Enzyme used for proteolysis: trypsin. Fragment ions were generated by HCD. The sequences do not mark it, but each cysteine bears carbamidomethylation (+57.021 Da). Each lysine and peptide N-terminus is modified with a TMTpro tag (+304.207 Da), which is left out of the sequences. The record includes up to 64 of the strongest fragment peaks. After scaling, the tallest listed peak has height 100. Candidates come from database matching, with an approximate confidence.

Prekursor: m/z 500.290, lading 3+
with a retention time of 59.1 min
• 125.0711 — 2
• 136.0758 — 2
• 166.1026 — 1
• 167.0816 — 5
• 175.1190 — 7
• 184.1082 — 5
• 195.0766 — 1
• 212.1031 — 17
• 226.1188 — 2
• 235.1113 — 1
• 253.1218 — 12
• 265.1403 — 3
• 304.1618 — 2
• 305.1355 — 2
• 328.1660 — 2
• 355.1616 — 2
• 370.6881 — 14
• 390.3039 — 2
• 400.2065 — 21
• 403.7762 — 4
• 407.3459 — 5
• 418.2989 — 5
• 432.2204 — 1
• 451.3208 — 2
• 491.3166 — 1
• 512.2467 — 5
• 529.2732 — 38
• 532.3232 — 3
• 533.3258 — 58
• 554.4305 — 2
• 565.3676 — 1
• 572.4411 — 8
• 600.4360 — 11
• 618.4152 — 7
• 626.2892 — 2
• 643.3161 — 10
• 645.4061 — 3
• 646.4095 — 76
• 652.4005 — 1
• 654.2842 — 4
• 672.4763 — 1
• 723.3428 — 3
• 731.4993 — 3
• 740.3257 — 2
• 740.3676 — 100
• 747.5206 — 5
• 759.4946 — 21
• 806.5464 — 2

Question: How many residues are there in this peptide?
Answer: Residues: 10.

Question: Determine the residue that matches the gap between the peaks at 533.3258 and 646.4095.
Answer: The interval measures 113.0837 and matches leucine or isoleucine (L/I), residue mass 113.0841.

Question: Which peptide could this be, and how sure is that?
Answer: IDIIPNPQER
Posterior probability: 99%
Other candidates: none in contention

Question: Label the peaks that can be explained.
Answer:
y(1)+	175.1190
internal PN-CO	184.1082
internal PN	212.1031
internal PQ	226.1188
y(4)++	265.1403
y(2)+	304.1618
internal PQE	355.1616
y(6)++	370.6881
a(1)+	390.3039
b(1)+	418.2989
y(3)+	432.2204
y(4)-NH3+	512.2467
y(4)+	529.2732
b(2)+	533.3258
a(3)+	618.4152
y(5)-NH3+	626.2892
y(5)+	643.3161
b(3)+	646.4095
y(6)-NH3+	723.3428
a(4)+	731.4993
y(6)+	740.3676
b(4)+	759.4946